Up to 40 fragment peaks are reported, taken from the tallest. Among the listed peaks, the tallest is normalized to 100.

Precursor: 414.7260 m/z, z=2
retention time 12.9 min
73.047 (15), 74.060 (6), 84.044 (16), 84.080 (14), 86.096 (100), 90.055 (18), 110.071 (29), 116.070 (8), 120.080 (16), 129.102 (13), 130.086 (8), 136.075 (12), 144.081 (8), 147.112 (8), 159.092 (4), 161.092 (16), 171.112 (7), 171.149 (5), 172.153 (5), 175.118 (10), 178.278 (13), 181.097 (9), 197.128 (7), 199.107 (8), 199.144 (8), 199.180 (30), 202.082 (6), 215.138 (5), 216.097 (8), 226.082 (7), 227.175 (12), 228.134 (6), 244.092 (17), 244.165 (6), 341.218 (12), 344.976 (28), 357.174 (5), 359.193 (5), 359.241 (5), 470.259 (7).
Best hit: IINEPTAA [fairly confident]
Mods: none
Formula: C36H61N9O13
Theoretical neutral mass: 827.4389 Da
Mass error: -1.7 ppm
Bond coverage: 5 of 7
Observed mass: 827.437 Da
Peptide ends: one end was not made by the enzyme
Order not shown by the fragments: P5-T6
Identified fragments: 74.060: imm. T, 84.044: imm. E-H2O, 86.096: imm. L/I, 90.055: y1, 161.092: y2, 199.180: a2, 227.175: b2, 341.218: b3, 357.174: internal INE, 359.193: y4, 470.259: b4

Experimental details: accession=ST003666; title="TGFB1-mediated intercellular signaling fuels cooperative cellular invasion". Sample: Homo sapiens. Conditioned media from leader and follower cultures; label-free LC-MS/MS proteomics on Orbitrap Fusion Lumos, searched against human UniProtKB/Swiss-Prot. Peptides were produced with trypsin as the protease. The spectra come from Thermo Orbitrap Fusion Lumos Tribrid, and fragmentation was by HCD.